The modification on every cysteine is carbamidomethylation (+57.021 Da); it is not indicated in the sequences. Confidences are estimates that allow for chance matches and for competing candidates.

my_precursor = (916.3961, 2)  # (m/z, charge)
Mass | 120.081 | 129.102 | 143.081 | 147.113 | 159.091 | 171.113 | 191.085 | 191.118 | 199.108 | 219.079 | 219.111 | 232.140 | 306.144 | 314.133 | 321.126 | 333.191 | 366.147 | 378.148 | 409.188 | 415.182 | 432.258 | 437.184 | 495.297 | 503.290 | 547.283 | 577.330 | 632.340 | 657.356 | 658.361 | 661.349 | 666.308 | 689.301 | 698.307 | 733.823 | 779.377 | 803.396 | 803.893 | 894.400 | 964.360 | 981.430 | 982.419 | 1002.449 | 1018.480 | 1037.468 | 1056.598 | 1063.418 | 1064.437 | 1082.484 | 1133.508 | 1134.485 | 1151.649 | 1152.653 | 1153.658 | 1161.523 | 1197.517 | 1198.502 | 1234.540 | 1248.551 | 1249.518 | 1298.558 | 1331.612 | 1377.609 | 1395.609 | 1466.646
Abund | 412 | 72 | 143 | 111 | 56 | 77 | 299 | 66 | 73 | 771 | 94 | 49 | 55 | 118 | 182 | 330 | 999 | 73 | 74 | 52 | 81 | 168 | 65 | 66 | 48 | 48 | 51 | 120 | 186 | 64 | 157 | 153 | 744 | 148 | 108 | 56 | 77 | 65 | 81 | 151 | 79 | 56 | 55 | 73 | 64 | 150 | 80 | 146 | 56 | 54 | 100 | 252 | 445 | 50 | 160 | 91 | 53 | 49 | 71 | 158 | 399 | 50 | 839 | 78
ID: SMFAPTDTSDM[+15.9949]EAVWK
Conf.: 0.99
Theoretical neutral mass: 1830.7804 Da | Mass error: -1.5 ppm | Intensity explained: 71% | From protein: Vesicle-associated membrane protein-associated protein B/C (VAPB, O95292) | Species: Homo sapiens | Neutral mass: 1830.778 Da
Ions assigned: b3 at 366.147 | y12 at 1395.609 | b2 at 219.079 | y12++ at 698.307 | imm(F) at 120.081 | y12-CH4SO at 1331.612 | y2 at 333.191 | a2 at 191.085 | b4 at 437.184 | y10 at 1197.517 | y11 at 1298.558 | y12-CH4SO++ at 666.308 | y12-H2O++ at 689.301 | y8 at 981.430 | y13++ at 733.823 | y9 at 1082.484 | internal PTD at 314.133 | y1 at 147.113 | y6 at 779.377 | internal FA at 219.111 | y3 at 432.258 | y13 at 1466.646 | internal AV at 171.113 | a4 at 409.188 | internal PT at 199.108 | y1-H2O at 129.102 | internal FA-CO at 191.118 | y7 at 894.400 | imm(W) at 159.091 | y10-CH4SO at 1133.508 | y9-CH4SO at 1018.480 | internal PTDT at 415.182 | y5 at 632.340 | y12-H2O at 1377.609

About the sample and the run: The sample under study is from Homo sapiens. Fragmentation was carried out by HCD.